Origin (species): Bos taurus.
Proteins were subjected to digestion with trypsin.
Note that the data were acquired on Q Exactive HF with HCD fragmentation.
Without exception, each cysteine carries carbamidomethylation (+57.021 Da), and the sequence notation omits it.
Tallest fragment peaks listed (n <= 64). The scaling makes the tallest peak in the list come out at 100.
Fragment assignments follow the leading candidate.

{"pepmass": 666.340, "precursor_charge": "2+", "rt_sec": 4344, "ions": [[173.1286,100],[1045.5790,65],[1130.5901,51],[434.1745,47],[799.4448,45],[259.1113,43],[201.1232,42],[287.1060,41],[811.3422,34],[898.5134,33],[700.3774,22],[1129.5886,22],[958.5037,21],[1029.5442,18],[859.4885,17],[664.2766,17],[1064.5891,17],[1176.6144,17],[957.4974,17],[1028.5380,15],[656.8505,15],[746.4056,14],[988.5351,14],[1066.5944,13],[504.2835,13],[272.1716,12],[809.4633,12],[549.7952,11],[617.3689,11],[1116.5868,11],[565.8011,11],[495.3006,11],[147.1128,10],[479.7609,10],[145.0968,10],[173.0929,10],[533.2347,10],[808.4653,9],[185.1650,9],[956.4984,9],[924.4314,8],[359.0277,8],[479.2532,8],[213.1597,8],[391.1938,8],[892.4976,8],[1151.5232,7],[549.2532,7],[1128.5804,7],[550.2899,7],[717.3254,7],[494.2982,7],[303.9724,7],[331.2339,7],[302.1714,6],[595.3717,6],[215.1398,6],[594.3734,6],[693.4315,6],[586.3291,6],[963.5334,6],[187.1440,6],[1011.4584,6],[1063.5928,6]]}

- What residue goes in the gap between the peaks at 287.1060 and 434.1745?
  Between the peaks lies a gap of 147.0685, matching phenylalanine (F), for which the residue mass is 147.0684.

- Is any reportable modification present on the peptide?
  Yes, this peptide has acetylation on the N-terminus and oxidation on M2.

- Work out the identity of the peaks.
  [(259.1113, "a2"), (272.1716, "y2"), (287.1060, "b2"), (434.1745, "b3"), (533.2347, "b4"), (586.3291, "y5"), (700.3774, "y6"), (799.4448, "y7"), (898.5134, "y8"), (1028.5380, "y9-NH3"), (1029.5442, "y9-NH3 M+1"), (1045.5790, "y9")]

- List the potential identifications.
  #1 (+42.01)-PM(+15.99)FVVNTNVPR: near certain

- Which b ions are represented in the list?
  b2, b3 and b4.

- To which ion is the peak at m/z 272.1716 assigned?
  For m/z 272.1716, the assignment is y2: the last 2 residues (PR), charge 1+.